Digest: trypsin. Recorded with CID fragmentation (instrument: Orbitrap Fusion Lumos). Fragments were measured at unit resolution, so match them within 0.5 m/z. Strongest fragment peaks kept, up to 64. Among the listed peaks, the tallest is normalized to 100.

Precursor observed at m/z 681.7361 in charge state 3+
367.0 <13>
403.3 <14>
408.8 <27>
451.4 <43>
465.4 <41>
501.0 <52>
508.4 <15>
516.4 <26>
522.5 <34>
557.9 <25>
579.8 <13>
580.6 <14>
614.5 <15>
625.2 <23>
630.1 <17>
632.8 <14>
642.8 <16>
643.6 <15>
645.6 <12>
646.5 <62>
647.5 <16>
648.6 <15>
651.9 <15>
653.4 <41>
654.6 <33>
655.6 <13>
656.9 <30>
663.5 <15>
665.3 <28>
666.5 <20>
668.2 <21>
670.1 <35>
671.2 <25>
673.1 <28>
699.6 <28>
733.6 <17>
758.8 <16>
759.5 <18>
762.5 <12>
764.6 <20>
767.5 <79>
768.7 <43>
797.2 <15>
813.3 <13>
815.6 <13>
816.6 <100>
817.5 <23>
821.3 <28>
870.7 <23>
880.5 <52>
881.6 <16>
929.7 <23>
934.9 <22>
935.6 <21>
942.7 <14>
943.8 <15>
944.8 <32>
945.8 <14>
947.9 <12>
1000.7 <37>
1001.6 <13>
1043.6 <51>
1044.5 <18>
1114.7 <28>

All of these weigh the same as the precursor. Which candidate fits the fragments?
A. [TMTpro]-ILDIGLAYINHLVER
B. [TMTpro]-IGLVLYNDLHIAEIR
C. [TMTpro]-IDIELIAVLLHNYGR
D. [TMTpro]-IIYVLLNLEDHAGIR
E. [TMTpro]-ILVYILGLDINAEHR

[TMTpro]-ILDIGLAYINHLVER, labeled A. Series b and y, matched ions: 22 for A, 2 for B, 7 for C, 4 for D and 3 for E.

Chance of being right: 0.99
Peak labels:
y3 403.3
b7(2+) 501.0
y4 516.4
y8(2+) 522.5
y9(2+) 557.9
y10(2+) 614.5
b9-18(2+) 630.1
y11(2+) 642.8
b3 646.5
b3+i 647.5
y5 653.4
y12(2+) 699.6
b4 759.5
b11(2+) 764.6
y6 767.5
y6+i 768.7
b5 816.6
b5+i 817.5
b12(2+) 821.3
b13(2+) 870.7
y7 880.5
y7+i 881.6
b6 929.7
b7 1000.7
b7+i 1001.6
y8 1043.6
y8+i 1044.5
y9 1114.7